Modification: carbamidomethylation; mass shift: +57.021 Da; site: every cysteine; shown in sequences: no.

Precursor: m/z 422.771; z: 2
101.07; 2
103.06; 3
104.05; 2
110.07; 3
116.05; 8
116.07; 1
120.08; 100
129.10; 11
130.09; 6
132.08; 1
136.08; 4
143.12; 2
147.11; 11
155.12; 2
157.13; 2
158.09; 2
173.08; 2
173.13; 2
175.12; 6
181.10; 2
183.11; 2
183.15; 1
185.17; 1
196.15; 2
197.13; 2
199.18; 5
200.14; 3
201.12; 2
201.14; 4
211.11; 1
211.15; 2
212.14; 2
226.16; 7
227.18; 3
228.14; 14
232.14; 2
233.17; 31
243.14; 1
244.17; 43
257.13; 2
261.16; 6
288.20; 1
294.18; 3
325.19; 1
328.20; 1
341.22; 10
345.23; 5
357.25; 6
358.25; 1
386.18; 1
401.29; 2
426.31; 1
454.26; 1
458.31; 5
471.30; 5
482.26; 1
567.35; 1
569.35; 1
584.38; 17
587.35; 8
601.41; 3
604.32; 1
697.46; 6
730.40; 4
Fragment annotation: y1 +K at 147.11; y2 +P at 244.17; y3 +L at 357.25; y4 +N at 471.30; y5 +I at 584.38; y6 +L at 697.46; b2 +FL at 261.16; y1-18 at 129.10; y1-17 at 130.09; y2-18 at 226.16; y5-17 at 567.35; a2 at 233.17; LP-28 internal at 183.15; LI-28 internal at 199.18; IN-28 internal at 200.14; LP internal at 211.15; LI internal at 227.18; IN internal at 228.14; NLP internal at 325.19; LIN internal at 341.22; imm F at 120.08
Plausible peptides:
  FLINLPK 0.99
PTMs: none | Theoretical neutral mass: 843.5218 Da | Bonds covered: 6 of 6 | Protein: Arf family guanine nucleotide exchange factor (CAALFM_C703480WA, A0A1D8PRB9) | Location: 795-801 | Protein's organism: Candida albicans | Precursor neutral mass: 843.527 Da | Order not fixed by the main ion series: none

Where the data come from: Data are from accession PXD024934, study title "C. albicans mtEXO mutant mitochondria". organism=Candida albicans. Sample details: material: isolated mitochondria; extract: FASP trypsin digest. Protease for the digest: trypsin. How were the spectra acquired? On LTQ Orbitrap Elite, using HCD.